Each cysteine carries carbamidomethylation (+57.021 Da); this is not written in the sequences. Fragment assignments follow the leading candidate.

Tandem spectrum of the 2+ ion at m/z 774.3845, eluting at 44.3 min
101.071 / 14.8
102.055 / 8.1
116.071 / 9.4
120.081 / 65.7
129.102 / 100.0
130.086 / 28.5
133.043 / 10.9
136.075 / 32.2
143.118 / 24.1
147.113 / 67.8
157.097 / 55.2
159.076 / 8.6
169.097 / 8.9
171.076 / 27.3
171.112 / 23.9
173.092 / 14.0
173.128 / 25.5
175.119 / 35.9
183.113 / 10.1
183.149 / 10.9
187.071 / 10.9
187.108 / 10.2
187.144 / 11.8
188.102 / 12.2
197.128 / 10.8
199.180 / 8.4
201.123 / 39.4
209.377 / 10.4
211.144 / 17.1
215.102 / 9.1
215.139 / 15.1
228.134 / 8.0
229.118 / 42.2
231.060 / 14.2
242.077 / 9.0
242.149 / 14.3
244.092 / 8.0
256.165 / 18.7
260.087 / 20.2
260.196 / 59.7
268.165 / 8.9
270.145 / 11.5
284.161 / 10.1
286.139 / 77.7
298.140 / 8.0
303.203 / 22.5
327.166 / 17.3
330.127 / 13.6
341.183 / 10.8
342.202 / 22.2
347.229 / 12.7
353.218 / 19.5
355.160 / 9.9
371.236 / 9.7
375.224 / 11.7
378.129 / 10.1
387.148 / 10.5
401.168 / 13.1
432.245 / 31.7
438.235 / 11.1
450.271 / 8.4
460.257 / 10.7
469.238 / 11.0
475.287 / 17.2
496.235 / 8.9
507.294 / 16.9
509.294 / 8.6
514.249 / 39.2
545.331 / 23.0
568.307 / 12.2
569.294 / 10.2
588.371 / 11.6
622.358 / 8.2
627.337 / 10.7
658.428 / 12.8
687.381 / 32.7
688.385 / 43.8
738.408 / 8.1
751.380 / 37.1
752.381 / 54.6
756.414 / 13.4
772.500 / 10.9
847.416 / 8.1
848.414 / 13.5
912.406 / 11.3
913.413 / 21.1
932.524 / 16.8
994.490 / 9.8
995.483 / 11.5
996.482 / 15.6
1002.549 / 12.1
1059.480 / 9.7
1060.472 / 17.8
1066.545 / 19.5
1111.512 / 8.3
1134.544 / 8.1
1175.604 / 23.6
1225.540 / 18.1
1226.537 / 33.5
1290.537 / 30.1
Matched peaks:
y1+ +K	147.113
y2+ +I	260.196
y3+ +S	347.229
y4+ +Q	475.287
y5+ +I	588.371
y8+ +CAL	932.524
y10+ +DQ	1175.604
b3+ +GDS	260.087
y1-H2O+	129.102
y1-NH3+	130.086
b3-H2O+	242.077
b4-H2O+	355.160
immonium Q	101.071
immonium C(cam)	133.043
Putative peptide: GDSIDQCALIQSIK [90%]
Modified residues: only the fixed ones | Elemental formula: C64H110N18O24S | Mass error: -7.5 ppm | Share of listed intensity explained: 20% | Organism: Homo sapiens | Residues whose order the peaks leave open: G1-S3, D5-Q6, C7-L9

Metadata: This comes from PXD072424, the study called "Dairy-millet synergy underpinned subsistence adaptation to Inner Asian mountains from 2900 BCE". Species sampled: Homo sapiens. Dental calculus (5–10 mg) demineralized in 0.5 M EDTA, lysed in SDS/DTT buffer, FASP with urea washes, iodoacetamide alkylation, overnight trypsin digestion, C18 StageTip cleanup; label-free LC-MS/MS on a Q Exactive HF-X. The peptides result from digestion with trypsin.